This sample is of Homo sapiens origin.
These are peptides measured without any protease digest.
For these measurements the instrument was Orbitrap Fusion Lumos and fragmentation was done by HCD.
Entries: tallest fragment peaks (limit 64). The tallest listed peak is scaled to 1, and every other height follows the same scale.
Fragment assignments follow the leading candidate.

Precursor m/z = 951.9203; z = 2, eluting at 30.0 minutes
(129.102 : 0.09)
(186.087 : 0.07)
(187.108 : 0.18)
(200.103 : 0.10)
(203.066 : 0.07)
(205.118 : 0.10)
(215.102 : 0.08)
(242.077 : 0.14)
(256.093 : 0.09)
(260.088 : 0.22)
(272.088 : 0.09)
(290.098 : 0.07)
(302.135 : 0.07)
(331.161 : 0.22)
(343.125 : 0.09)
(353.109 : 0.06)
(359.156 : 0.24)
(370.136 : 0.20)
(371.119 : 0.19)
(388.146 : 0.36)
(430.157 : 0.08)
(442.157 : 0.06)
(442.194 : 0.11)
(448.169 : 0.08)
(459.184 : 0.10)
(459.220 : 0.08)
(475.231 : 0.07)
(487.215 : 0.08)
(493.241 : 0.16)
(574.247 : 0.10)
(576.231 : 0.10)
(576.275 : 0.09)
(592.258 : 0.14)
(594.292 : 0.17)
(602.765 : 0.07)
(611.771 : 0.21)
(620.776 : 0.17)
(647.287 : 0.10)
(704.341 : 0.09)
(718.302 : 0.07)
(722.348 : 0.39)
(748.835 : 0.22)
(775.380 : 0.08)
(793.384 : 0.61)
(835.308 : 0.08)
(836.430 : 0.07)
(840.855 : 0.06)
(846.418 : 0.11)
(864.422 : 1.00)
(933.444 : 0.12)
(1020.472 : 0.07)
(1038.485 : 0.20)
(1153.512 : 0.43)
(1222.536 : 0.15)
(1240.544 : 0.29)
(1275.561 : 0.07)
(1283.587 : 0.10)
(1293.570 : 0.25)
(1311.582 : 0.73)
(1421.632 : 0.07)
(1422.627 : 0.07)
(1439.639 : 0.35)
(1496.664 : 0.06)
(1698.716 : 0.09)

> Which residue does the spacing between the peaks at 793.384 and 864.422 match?
Gap: 71.038 | Match: alanine (A) | Residue mass: 71.037

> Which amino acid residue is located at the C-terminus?
That is serine (S).

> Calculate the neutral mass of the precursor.
Using (m/z − 1.00728) × 2, the mass is 1901.826 Da.

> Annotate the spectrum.
* 205.118 = y2 +VS
* 592.258 = y6
* 493.241 = b5
* 594.292 = b6 +T
* 722.348 = b7 +Q
* 793.384 = b8 +A
* 864.422 = b9 +A
* 1038.485 = b11 +SS
* 1153.512 = b12 +D
* 1240.544 = b13 +S
* 620.776 = b13^2+
* 1311.582 = b14 +A
* 1439.639 = b15 +Q
* 1496.664 = b16 +G
* 748.835 = b16^2+
* 1698.716 = b18 +SD
* 187.108 = y2-H2O
* 302.135 = y3-H2O
* 574.247 = y6-H2O
* 475.231 = b5-H2O
* 576.275 = b6-H2O
* 704.341 = b7-H2O
* 775.380 = b8-H2O
* 846.418 = b9-H2O
* 933.444 = b10-H2O
* 1020.472 = b11-H2O
* 1222.536 = b13-H2O
* 611.771 = b13-H2O^2+
* 1293.570 = b14-H2O
* 647.287 = b14-H2O^2+
* 1421.632 = b15-H2O
* 840.855 = b18-H2O^2+
* 836.430 = a9
* 1283.587 = a14
* 186.087 = internal QG
* 200.103 = internal QA
* 203.066 = internal SD
* 215.102 = internal DV
* 242.077 = internal GSD-H2O
* 260.088 = internal GSD
* 272.088 = internal SSD-H2O
* 290.098 = internal SSD
* 359.156 = internal GSDV
* 388.146 = internal QGSD
* 1422.627 = b15-H2O iso1

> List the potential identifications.
* KGGSYTQAASSDSAQGSDVS	99%